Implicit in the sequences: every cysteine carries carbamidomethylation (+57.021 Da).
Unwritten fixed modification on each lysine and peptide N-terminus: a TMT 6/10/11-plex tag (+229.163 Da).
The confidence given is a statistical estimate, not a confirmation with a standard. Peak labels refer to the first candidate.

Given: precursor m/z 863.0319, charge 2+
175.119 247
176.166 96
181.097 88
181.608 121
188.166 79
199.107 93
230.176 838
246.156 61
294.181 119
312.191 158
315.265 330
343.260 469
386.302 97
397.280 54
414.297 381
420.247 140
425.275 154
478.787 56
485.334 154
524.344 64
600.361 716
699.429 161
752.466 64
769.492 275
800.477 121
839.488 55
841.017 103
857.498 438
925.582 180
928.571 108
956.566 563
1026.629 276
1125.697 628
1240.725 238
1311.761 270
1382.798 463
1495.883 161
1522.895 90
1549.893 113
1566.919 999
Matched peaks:
175.119 y1 +R
246.156 y2 +A
769.492 y7
925.582 y9 +GV
1026.629 y10 +T
1125.697 y11 +V
1240.725 y12 +D
1311.761 y13 +A
1382.798 y14 +A
699.429 b5
800.477 b6 +T
857.498 b7 +G
956.566 b8 +V
752.466 y7-NH3
839.488 b7-H2O
928.571 a8
181.097 PT-H2O internal
199.107 PT internal
294.181 PTL-H2O internal
312.191 PTL internal
397.280 LLVA internal
425.275 PTLL internal
524.344 PTLLV internal
Best match: LAADVTGVPTLLVAR - 99%
Modifications: only the fixed ones | Calculated monoisotopic mass: 1724.0399 Da | Explained intensity: 50% | Cleavages seen: 10 of 14 | From protein: Isocitrate lyase (aceA, P0A9G6) | Protein positions: 218-232 | Neutral mass: 1724.049 Da

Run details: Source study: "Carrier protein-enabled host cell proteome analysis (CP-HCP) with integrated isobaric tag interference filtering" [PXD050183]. In terms of species, the sample is from Escherichia coli. The protein sample was treated with trypsin for digestion. These are HCD spectra acquired on Orbitrap Fusion.